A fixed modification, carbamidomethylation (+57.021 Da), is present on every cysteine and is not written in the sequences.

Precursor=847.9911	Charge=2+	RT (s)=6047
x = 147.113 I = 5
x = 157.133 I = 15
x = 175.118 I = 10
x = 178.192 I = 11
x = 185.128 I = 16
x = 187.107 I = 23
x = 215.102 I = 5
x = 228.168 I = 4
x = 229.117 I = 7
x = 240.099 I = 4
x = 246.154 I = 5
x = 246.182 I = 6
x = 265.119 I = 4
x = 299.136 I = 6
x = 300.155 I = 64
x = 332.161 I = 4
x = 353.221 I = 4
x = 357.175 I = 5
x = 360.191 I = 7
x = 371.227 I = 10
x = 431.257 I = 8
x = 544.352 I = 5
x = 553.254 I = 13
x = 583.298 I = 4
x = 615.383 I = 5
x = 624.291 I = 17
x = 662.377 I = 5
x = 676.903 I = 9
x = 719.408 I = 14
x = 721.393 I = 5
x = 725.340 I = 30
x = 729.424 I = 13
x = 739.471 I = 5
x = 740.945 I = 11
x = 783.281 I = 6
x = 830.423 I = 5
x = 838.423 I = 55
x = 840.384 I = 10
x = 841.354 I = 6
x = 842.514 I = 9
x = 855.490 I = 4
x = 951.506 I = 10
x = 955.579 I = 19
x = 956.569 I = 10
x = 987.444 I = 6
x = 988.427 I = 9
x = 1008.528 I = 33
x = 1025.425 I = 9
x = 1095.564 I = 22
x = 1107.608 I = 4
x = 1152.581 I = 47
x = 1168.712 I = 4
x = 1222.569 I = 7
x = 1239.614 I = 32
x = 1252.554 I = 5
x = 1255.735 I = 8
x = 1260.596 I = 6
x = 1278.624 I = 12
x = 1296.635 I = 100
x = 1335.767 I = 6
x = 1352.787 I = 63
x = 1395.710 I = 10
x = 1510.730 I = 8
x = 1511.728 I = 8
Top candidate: DVKPSNVLINALGQVK
Assignment confidence: 0.99
Monoisotopic mass: 1693.9727 Da
Matched intensity: 25%
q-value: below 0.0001
From protein: Dual specificity mitogen-activated protein kinase kinase 6 (MAP2K6, P52564)
Location: 179-194
Protein's organism: Homo sapiens
Stretches of unproven order: D1-V2, N6-V7, G13-Q14
What each peak is: [(147.113, "y1"), (187.107, "a2"), (215.102, "b2"), (228.168, "y2-H2O"), (246.182, "y2"), (299.136, "int. PSN"), (431.257, "y4"), (544.352, "y5"), (615.383, "y6"), (624.291, "b6-NH3"), (676.903, "y13^2"), (729.424, "y7"), (740.945, "y14^2"), (842.514, "y8"), (955.579, "y9"), (1168.712, "y11"), (1255.735, "y12"), (1335.767, "y13-NH3"), (1352.787, "y13")]
Another precursor seems to contribute: ALDVGSGSGILTACFAR/2 at m/z 847.93, with y1 175.118, b2 185.128, y2 246.154, b3 300.155, y4 553.254, y6 725.340, y7 838.423, y8 951.506, y9 1008.528, y10 1095.564, y11 1152.581, y12 1239.614, y13 1296.635, y14 1395.710, y15 1510.730

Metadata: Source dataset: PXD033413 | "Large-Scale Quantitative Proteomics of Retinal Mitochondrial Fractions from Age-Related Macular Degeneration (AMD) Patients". This sample is of Homo sapiens origin. The proteins had been digested by trypsin. The spectra were recorded on Orbitrap Fusion Lumos.